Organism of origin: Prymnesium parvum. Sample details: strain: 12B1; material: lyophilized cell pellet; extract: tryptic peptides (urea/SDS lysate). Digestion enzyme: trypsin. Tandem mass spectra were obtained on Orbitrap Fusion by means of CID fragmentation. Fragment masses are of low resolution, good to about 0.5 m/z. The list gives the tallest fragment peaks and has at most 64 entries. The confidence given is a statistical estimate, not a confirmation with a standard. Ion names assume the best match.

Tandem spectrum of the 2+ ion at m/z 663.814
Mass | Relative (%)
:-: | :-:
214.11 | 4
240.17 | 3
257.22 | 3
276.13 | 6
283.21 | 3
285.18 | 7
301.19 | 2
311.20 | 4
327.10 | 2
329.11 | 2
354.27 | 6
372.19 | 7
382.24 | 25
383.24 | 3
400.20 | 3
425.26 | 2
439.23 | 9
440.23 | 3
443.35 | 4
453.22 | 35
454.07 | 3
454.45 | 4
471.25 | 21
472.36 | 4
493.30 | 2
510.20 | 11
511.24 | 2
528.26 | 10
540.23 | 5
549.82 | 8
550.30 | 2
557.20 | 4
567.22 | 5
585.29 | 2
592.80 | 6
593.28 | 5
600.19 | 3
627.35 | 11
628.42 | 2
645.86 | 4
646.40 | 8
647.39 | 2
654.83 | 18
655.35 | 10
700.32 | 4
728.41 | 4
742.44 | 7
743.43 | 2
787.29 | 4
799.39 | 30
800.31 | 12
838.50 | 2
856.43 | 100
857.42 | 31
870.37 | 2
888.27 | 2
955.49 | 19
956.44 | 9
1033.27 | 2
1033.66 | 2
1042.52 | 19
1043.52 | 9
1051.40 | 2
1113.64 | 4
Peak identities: y2 +TR at 276.13; y3 +Y at 439.23; y4 +T at 540.23; y5 +S at 627.35; y6 +D at 742.44; y7 +G at 799.39; y7 2+ at 400.20; y8 +G at 856.43; y9 +V at 955.49; y10 +S at 1042.52; y11 +A at 1113.64; y12 2+ +A at 592.80; b3 +AAA at 214.11; b4 +A at 285.18; b5 +S at 372.19; b6 +V at 471.25; b7 +G at 528.26; b8 +G at 585.29; b9 +D at 700.32; b10 +S at 787.29; b12 +TY at 1051.40; b5-H2O at 354.27; b6-H2O at 453.22; b7-H2O at 510.20; b8-H2O at 567.22; a4 at 257.22; a6 at 443.35; p-H2O 2+ at 654.83; y3 isotope at 440.23; b6-H2O isotope at 454.07; b6 isotope at 472.36; y6 isotope at 743.43; y7 isotope at 800.31; y8 isotope at 857.42; y9 isotope at 956.44; y10 isotope at 1043.52
First choice: AAAASVGGDSTYTR
Confidence: 99%
Runners-up: none
PTMs: none | Calculated monoisotopic mass: 1325.6212 Da | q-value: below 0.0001 | Source protein: Plant heme peroxidase family profile domain-containing protein (AB1Y20_004497, A0AB34IWK7) | Taxon: Prymnesium parvum | Precursor neutral mass: 1325.613 Da